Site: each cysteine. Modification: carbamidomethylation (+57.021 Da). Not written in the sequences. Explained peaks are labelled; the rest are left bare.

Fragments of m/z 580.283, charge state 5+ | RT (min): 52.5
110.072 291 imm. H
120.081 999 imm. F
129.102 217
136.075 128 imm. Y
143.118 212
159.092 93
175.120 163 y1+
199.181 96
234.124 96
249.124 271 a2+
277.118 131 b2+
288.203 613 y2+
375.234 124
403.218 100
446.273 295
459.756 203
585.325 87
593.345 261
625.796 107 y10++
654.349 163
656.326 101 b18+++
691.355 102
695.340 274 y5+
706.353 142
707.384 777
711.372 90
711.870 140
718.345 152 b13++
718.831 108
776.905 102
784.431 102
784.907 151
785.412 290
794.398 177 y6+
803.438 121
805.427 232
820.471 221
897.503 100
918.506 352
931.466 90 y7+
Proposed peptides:
* FEAAIVHNVHSDDLVSMTHVYEDLR, high
Molecular formula: C127H193N35O41S; Theoretical neutral mass: 2896.3814 Da; Matched intensity: 41%; Organism: Homo sapiens; Measured neutral mass: 2896.379 Da; Residues whose order the peaks leave open: F1-E2, A3-D13, L14-V15, S16-T18, Y21-D23

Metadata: Sampled organism(s): Homo sapiens. The technique used to fragment the peptides was HCD.